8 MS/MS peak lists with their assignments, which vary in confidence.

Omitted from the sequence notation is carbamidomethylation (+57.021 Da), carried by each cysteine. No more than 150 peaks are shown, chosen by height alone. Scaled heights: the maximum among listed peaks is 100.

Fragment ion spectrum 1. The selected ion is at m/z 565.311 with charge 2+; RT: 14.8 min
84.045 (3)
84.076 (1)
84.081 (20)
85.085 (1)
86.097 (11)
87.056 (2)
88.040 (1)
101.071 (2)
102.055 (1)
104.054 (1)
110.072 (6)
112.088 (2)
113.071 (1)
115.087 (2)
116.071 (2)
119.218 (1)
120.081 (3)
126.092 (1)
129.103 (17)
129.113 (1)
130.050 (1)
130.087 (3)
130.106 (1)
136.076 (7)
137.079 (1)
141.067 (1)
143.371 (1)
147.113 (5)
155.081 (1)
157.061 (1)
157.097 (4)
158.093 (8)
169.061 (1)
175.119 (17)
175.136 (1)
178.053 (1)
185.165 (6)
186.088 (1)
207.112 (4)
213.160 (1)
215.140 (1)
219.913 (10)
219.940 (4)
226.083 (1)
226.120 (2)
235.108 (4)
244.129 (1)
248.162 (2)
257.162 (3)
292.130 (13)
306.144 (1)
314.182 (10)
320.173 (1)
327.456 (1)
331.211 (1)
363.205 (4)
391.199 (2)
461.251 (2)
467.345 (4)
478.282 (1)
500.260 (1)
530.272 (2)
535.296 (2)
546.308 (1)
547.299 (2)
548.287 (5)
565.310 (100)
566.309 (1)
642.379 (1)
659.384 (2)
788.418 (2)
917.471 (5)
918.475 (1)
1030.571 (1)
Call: VIEEINKER
Estimated probability: 0.75
Also possible: none in contention
Precursor neutral mass: 1128.607 Da
Assigned peaks:
- y1, 175.119
- y4, 546.308
- y5, 659.384
- y7, 917.471
- b2, 213.160
- y1-NH3, 158.093
- a2, 185.165
- Imm-E-H2O, 84.045
- Imm-K-NH3, 84.081
- Imm-L/I, 86.097
- Imm-N, 87.056
- Imm-E, 102.055
- Imm-R-NH3, 112.088
- Imm-R, 129.113
- Imm-K-NH3 isotope, 85.085
- y7 isotope, 918.475

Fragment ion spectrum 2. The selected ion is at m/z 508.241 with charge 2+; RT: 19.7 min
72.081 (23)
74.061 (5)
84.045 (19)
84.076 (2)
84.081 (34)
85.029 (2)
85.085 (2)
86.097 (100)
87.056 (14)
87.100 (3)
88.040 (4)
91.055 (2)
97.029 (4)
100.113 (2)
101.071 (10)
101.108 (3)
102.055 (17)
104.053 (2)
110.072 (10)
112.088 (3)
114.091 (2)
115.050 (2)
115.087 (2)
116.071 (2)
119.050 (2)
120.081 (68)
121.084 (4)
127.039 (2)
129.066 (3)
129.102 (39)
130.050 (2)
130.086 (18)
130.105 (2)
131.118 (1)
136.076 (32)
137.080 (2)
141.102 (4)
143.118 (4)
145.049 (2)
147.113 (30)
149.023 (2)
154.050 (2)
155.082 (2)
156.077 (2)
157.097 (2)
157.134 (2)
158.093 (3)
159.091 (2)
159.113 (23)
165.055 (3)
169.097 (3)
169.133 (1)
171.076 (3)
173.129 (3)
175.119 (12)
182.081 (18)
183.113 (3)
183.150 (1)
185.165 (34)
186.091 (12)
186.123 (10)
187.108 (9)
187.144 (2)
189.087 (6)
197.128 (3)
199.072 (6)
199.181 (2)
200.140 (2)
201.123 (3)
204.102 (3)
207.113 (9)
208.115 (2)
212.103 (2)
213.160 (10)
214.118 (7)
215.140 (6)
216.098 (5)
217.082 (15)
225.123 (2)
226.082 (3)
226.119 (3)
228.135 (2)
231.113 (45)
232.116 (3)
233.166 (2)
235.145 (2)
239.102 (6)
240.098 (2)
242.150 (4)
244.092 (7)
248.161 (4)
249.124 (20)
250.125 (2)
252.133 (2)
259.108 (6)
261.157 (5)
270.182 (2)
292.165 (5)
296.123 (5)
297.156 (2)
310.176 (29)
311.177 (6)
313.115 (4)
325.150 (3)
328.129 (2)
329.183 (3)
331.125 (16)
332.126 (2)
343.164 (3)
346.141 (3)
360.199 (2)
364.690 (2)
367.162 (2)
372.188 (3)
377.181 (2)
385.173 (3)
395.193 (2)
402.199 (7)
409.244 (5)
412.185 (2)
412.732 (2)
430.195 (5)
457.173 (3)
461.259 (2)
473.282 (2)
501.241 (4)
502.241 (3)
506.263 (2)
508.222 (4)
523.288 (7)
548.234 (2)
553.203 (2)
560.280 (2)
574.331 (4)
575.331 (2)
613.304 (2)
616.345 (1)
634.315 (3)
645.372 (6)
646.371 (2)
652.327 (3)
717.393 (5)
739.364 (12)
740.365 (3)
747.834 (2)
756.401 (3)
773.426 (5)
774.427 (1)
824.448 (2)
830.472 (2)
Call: EFSENVYK
Estimated probability: 0.98
Also possible: none in contention
Bonds covered: 6 of 7
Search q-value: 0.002
Precursor neutral mass: 1014.467 Da
Residues the ladder does not order: E1-F2
Assigned peaks:
- y1, 147.113
- y2, 310.176
- y3, 409.244
- y4, 523.288
- y5, 652.327
- y6, 739.364
- y1-H2O, 129.102
- y1-NH3, 130.086
- y2-H2O, 292.165
- y4-NH3, 506.263
- y5-H2O, 634.315
- b2-H2O, 259.108
- b3-H2O, 346.141
- a1, 102.055
- a2, 249.124
- internal SEN-H2O, 313.115
- internal ENV-H2O, 325.150
- internal SEN, 331.125
- internal ENV, 343.164
- internal NVY, 377.181
- internal SENV, 430.195
- Imm-V, 72.081
- Imm-E-H2O, 84.045
- Imm-K-NH3, 84.081
- Imm-N, 87.056
- Imm-K, 101.108
- Imm-F, 120.081
- Imm-Y, 136.076
- Imm-K-NH3 isotope, 85.085
- Imm-F isotope, 121.084
- y1-H2O isotope, 130.105
- Imm-Y isotope, 137.080
- a2 isotope, 250.125
- y2 isotope, 311.177
- internal SEN isotope, 332.126
- y6 isotope, 740.365

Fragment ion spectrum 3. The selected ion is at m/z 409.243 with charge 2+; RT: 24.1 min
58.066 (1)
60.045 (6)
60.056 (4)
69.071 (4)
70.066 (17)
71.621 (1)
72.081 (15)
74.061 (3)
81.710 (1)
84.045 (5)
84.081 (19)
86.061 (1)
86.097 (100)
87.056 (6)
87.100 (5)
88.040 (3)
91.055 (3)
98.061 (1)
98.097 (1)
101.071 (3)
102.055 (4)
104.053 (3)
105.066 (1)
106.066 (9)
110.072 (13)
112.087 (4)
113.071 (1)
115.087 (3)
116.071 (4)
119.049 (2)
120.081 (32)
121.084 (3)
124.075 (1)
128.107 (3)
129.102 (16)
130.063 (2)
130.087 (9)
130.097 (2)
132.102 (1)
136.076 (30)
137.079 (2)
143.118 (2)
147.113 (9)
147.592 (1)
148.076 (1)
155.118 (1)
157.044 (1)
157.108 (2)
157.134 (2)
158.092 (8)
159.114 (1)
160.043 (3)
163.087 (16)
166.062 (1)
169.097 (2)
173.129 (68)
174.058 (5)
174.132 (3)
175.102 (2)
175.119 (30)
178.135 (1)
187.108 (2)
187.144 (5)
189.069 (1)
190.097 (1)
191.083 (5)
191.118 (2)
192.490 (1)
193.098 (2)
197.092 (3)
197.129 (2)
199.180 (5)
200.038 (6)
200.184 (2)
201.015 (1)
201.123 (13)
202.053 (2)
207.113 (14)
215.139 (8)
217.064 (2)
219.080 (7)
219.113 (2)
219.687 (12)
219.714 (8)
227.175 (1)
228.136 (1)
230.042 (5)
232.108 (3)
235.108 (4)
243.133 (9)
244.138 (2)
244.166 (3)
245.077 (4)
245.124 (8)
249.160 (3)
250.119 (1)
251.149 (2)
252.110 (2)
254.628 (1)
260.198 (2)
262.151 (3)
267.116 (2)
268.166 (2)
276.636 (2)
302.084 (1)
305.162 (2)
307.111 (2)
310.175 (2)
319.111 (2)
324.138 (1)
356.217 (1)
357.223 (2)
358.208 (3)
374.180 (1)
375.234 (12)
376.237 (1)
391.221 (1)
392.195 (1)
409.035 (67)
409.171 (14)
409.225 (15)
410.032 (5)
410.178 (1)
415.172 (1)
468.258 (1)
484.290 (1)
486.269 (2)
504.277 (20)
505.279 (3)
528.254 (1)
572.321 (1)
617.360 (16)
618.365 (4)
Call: SLIELSR
Estimated probability: 0.40
Also possible: SLIEISR (0.40)
Precursor neutral mass: 816.471 Da
Assigned peaks (top candidate):
- y1, 175.119
- y2, 262.151
- y3, 375.234
- y4, 504.277
- y5, 617.360
- b2, 201.123
- y1-H2O, 157.108
- y1-NH3, 158.092
- y2-H2O, 244.138
- y2-NH3, 245.124
- y3-H2O, 357.223
- y3-NH3, 358.208
- y4-H2O, 486.269
- a1, 60.045
- a2, 173.129
- internal LI-CO, 199.180
- internal IE-CO, 215.139
- internal LI, 227.175
- internal IE, 243.133
- internal LIE, 356.217
- Imm-E-H2O, 84.045
- Imm-L/I, 86.097
- Imm-E, 102.055
- Imm-R-NH3, 112.087
- Imm-L/I isotope, 87.100
- a2 isotope, 174.132
- y3 isotope, 376.237
- y4 isotope, 505.279
- y5 isotope, 618.365

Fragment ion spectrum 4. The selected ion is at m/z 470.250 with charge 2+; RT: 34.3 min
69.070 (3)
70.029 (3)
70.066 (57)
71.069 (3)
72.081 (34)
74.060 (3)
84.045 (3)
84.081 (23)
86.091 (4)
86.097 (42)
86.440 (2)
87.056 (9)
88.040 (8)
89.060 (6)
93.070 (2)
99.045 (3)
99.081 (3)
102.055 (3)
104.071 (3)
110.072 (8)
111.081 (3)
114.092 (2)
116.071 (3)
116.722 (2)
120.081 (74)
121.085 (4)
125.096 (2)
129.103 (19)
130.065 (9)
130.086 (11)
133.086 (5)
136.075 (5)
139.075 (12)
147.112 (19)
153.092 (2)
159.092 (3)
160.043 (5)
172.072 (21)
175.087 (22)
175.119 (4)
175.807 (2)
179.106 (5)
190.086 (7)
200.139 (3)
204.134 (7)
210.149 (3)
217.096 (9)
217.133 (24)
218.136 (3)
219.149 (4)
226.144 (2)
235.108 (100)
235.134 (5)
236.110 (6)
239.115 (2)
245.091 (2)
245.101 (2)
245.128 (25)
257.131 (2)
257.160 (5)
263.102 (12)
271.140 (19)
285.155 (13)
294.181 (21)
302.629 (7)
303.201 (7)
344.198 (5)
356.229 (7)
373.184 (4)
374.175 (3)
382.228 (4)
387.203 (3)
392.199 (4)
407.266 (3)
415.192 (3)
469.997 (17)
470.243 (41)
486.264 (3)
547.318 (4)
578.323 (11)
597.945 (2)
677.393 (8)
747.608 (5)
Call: DFVGNLFK
Estimated probability: 0.65
Also possible: none in contention
Precursor neutral mass: 938.485 Da
Assigned peaks:
- y1, 147.112
- y2, 294.181
- y3, 407.266
- y5, 578.323
- y6, 677.393
- b2, 263.102
- y1-H2O, 129.103
- y1-NH3, 130.086
- b2-H2O, 245.091
- a1, 88.040
- a2, 235.108
- internal GN, 172.072
- internal VGN, 271.140
- internal GNL, 285.155
- Imm-V, 72.081
- Imm-K-NH3, 84.081
- Imm-L/I, 86.097
- Imm-N, 87.056
- Imm-F, 120.081
- Imm-F isotope, 121.085
- a2 isotope, 236.110

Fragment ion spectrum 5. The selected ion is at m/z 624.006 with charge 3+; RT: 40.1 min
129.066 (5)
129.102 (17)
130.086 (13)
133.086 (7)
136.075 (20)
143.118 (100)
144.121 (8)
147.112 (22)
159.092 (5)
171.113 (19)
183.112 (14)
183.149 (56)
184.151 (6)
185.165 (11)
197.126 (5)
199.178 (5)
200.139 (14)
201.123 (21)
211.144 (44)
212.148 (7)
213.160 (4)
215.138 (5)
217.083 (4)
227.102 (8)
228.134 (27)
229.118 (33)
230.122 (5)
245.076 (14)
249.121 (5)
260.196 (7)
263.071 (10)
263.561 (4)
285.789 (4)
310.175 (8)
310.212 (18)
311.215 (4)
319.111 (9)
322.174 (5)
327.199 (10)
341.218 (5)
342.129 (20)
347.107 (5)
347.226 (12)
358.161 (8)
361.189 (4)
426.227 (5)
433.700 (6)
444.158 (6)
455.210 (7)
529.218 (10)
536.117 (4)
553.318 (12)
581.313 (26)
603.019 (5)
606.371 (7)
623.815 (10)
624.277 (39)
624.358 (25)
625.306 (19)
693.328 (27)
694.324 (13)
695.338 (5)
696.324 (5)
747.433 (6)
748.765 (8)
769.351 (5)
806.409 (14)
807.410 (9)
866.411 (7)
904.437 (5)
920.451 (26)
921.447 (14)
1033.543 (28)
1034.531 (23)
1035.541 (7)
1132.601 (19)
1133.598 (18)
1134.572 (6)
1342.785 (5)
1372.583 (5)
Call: none found
Precursor neutral mass: 1868.996 Da

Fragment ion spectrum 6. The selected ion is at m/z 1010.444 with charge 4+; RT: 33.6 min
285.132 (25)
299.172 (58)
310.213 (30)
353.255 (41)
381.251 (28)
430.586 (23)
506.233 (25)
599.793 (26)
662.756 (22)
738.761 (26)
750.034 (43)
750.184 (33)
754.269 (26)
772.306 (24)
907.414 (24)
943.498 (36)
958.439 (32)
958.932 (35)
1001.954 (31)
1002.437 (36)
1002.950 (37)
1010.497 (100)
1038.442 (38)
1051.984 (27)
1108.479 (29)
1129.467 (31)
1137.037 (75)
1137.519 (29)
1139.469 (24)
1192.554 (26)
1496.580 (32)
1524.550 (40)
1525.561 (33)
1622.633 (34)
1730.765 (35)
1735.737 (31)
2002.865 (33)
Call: unidentified
Precursor neutral mass: 4037.747 Da

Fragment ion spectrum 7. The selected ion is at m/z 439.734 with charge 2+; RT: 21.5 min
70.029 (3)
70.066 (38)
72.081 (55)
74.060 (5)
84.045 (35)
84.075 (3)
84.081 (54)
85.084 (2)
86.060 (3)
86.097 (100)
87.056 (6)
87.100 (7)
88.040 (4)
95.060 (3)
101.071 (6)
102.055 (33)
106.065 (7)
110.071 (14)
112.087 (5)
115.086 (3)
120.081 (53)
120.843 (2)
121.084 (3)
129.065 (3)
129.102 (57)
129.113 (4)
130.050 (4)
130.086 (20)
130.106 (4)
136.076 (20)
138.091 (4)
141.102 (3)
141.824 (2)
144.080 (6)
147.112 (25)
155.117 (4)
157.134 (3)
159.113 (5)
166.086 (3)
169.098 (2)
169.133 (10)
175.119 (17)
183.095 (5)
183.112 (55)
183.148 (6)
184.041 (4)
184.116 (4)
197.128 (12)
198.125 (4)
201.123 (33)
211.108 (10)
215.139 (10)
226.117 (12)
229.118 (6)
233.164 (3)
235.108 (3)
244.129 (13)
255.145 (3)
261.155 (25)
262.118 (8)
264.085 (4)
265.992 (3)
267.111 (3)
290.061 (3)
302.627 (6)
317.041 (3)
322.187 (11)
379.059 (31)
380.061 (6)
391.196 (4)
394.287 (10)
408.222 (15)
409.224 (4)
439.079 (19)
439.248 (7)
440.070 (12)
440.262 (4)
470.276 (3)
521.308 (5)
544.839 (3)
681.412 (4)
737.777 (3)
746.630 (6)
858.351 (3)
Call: EVEIFNK
Estimated probability: 0.80
Also possible: none in contention
Precursor neutral mass: 877.453 Da
Assigned peaks:
- y1, 147.112
- y2, 261.155
- y3, 408.222
- y4, 521.308
- b2, 229.118
- y1-H2O, 129.102
- y1-NH3, 130.086
- y2-NH3, 244.129
- y3-NH3, 391.196
- b2-H2O, 211.108
- a1, 102.055
- a2, 201.123
- internal FN, 262.118
- Imm-V, 72.081
- Imm-E-H2O, 84.045
- Imm-K-NH3, 84.081
- Imm-L/I, 86.097
- Imm-N, 87.056
- Imm-F, 120.081
- Imm-K-NH3 isotope, 85.084
- Imm-L/I isotope, 87.100
- Imm-F isotope, 121.084
- y3 isotope, 409.224

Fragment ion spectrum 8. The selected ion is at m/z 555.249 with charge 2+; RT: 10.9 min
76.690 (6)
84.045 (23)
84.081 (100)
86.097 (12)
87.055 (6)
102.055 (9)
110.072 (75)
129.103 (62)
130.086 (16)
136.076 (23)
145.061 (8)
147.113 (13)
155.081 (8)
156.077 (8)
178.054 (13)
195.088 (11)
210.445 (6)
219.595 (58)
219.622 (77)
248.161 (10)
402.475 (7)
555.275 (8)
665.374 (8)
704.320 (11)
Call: no peptide assigned
Precursor neutral mass: 1108.483 Da

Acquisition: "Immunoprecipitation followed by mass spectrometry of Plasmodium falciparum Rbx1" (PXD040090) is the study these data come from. The sample was obtained from Plasmodium falciparum 3D7. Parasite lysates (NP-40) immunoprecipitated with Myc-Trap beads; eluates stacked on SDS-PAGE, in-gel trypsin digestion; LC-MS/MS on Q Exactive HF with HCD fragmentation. Sample details: genotype: episomal PfRbx1-myc expression; treatment: Myc-Trap immunoprecipitation; extract: anti-Myc immunoprecipitate eluate. Enzymatic digestion was performed using trypsin. MS/MS on Q Exactive HF, fragmentation by HCD.